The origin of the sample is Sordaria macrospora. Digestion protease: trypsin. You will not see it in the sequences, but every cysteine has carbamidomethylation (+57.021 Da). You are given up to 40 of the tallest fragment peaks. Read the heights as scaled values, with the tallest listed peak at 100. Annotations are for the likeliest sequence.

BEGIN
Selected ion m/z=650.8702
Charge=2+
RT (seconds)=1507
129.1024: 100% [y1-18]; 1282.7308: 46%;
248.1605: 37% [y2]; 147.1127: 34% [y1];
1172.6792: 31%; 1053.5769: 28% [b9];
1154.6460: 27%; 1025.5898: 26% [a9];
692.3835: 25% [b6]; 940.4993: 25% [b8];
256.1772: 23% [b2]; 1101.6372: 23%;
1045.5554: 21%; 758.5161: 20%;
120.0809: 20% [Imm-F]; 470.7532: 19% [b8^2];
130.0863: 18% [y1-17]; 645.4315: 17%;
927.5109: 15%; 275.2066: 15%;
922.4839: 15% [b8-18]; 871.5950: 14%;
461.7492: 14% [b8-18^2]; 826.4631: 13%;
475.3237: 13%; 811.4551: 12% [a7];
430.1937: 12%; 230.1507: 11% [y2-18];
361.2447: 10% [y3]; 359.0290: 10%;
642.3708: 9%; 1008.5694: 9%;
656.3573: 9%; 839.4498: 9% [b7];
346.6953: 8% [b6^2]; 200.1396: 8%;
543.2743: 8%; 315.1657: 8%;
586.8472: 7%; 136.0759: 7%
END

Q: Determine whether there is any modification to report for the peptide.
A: No, none.

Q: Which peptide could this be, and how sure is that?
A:
- RVPPNQFTLTK: 99%